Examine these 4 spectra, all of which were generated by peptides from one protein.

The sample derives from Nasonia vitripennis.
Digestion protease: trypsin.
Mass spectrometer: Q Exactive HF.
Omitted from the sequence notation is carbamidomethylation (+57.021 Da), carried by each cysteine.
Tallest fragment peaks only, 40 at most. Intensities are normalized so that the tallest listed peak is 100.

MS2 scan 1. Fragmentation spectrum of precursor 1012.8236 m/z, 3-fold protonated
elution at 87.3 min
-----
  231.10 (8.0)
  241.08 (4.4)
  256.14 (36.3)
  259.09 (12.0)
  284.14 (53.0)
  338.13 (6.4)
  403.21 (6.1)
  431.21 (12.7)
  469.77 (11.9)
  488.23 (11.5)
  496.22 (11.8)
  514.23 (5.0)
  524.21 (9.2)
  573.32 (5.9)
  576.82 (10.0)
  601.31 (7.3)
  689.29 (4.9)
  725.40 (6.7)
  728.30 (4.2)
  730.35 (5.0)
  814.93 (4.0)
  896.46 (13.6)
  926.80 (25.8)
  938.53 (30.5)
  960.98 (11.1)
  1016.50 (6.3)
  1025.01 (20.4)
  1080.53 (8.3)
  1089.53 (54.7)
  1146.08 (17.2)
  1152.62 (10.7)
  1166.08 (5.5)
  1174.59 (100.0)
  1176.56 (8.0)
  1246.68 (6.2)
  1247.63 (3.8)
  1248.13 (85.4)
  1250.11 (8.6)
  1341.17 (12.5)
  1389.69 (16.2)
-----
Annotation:
y6+: 725.40
y8+ +GR: 938.53
y8++: 469.77
y10+ +VD: 1152.62
y10++: 576.82
y14++: 814.93
y15++ +Y: 896.46
y16++ +E: 960.98
y17++ +Q: 1025.01
y18++ +E: 1089.53
y19++ +I: 1146.08
y20++ +G: 1174.59
y21++ +F: 1248.13
y22++ +W: 1341.17
y23++ +P: 1389.69
y23+++: 926.80
b2+ +EE: 259.09
b5+ +PWF: 689.29
y17-NH3++: 1016.50
y18-H2O++: 1080.53
y20-NH3++: 1166.08
b2-H2O+: 241.08
b3-H2O+: 338.13
b4-H2O+: 524.21
b6-H2O+: 728.30
a2+: 231.10
int. PW-CO: 256.14
int. PW: 284.14
int. PWF: 431.21
int. PWFG: 488.23
int. PWFGI: 601.31
int. PWFGIE: 730.35
Top hit: EEPWFGIEQEYTFLDVDGRPLGWPR - almost certain

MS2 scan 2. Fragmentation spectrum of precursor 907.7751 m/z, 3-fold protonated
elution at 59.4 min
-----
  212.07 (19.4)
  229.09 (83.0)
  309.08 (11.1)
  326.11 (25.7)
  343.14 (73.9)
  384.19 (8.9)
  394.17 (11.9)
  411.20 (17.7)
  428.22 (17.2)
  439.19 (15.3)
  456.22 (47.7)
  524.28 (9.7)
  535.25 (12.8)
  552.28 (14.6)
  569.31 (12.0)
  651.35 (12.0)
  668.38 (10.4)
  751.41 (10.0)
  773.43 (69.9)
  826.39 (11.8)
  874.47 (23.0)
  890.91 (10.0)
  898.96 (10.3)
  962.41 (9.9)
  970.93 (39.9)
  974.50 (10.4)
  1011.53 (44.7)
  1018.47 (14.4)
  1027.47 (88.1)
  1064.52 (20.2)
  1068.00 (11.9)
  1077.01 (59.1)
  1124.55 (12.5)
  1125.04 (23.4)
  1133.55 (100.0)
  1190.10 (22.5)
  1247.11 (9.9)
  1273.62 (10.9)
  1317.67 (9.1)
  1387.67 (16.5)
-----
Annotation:
y7+: 773.43
y8+ +T: 874.47
y9+ +H: 1011.53
y11+ +FD: 1273.62
y12+ +N: 1387.67
y14++ +TY: 826.39
y15++ +E: 890.91
y16++ +C: 970.93
y17++ +L: 1027.47
y18++ +V: 1077.01
y19++ +L: 1133.55
y20++ +I: 1190.10
y21++ +N: 1247.11
b2+ +NN: 229.09
b3+ +N: 343.14
b4+ +I: 456.22
b5+ +L: 569.31
b6+ +V: 668.38
y16-NH3++: 962.41
y17-H2O++: 1018.47
y18-H2O++: 1068.00
y19-H2O++: 1124.55
y19-NH3++: 1125.04
b2-NH3+: 212.07
b3-NH3+: 326.11
b4-NH3+: 439.19
b5-NH3+: 552.28
b6-NH3+: 651.35
a4+: 428.22
Top hit: NNNILVLCETYNFDHTPTASNKR - almost certain

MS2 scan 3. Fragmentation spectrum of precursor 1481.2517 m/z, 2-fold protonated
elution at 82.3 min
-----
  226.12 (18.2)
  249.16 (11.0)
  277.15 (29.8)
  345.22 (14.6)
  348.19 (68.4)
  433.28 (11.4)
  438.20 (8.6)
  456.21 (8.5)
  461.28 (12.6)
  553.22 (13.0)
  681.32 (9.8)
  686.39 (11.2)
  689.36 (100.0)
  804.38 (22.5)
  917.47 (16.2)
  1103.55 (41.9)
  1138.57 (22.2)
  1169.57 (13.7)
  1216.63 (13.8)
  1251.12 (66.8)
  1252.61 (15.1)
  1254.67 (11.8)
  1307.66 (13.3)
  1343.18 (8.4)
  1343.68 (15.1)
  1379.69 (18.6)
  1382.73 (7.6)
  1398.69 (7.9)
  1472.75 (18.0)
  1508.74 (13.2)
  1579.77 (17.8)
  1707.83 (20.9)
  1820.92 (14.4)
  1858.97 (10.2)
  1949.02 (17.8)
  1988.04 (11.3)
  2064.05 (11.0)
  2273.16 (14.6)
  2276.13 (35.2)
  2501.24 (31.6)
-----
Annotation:
y3+ +GIR: 345.22
y7+: 689.36
y8+ +D: 804.38
y9+ +I: 917.47
y10+ +W: 1103.55
y11+ +I: 1216.63
y12+ +Y: 1379.69
y13+ +E: 1508.74
y14+ +A: 1579.77
y15+ +Q: 1707.83
y16+ +I: 1820.92
y17+ +K: 1949.02
y18+ +D: 2064.05
y20+ +PD: 2276.13
y20++: 1138.57
y22+ +PQ: 2501.24
y22++: 1251.12
y23++ +L: 1307.66
y24++ +A: 1343.18
b2+ +YL: 277.15
b3+ +A: 348.19
b4+ +L: 461.28
b6+ +PQ: 686.39
b11+: 1254.67
b12+ +Q: 1382.73
b16+: 1858.97
b19+ +WID: 2273.16
a2+: 249.16
a4+: 433.28
parent-NH3++: 1472.75
int. PQ: 226.12
int. PQPD: 438.20
int. PDDK: 456.21
int. PQPDD: 553.22
int. PQPDDK: 681.32
y24++ 13C: 1343.68
Top hit: YLALPQPDDKIQAEYIWIDGTGEGIR - almost certain

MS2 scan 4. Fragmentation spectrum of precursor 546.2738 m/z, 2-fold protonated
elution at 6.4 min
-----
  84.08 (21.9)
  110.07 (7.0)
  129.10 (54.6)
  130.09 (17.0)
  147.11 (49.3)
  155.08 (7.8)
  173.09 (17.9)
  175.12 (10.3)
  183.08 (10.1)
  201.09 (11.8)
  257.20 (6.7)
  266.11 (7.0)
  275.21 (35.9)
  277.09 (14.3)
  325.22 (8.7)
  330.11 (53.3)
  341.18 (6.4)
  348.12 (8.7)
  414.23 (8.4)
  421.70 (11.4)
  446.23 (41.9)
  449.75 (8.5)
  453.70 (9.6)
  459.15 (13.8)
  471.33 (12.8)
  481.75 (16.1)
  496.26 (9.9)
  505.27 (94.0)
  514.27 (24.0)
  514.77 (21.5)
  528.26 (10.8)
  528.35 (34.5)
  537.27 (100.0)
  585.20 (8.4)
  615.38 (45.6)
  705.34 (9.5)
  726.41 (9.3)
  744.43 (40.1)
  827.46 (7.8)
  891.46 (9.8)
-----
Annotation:
y1+ +K: 147.11
y2+ +K: 275.21
y4+ +PV: 471.33
y5+ +G: 528.35
y6+ +S: 615.38
y7+ +E: 744.43
y8+ +M[Oxidation]: 891.46
y8++: 446.23
y9++ +A: 481.75
b2+ +EA: 201.09
b3+ +M[Oxidation]: 348.12
y1-H2O+: 129.10
y1-NH3+: 130.09
y2-H2O+: 257.20
y7-H2O+: 726.41
y8-CH4SO+: 827.46
y8-CH4SO++: 414.23
y9-CH4SO++: 449.75
b2-H2O+: 183.08
b3-H2O+: 330.11
b4-H2O+: 459.15
a2+: 173.09
parent-CH4SO++: 514.27
parent-H2O++: 537.27
int. GP: 155.08
int. M[Oxidation]E: 277.09
int. PVK: 325.22
int. SGPV: 341.18
imm. K-NH3: 84.08
Top hit: EAM[Oxidation]ESGPVKK - almost certain

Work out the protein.
Glutamine synthetase (A0A7M7IQ76).

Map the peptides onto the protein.
YLALPQPDDKIQAEYIWIDGTGEGIR (22-47), NNNILVLCETYNFDHTPTASNKR (98-120), EAMESGPVKK (125-134), EEPWFGIEQEYTFLDVDGRPLGWPR (135-159).

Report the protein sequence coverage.
Covered: 84 of 371 residues = 23%.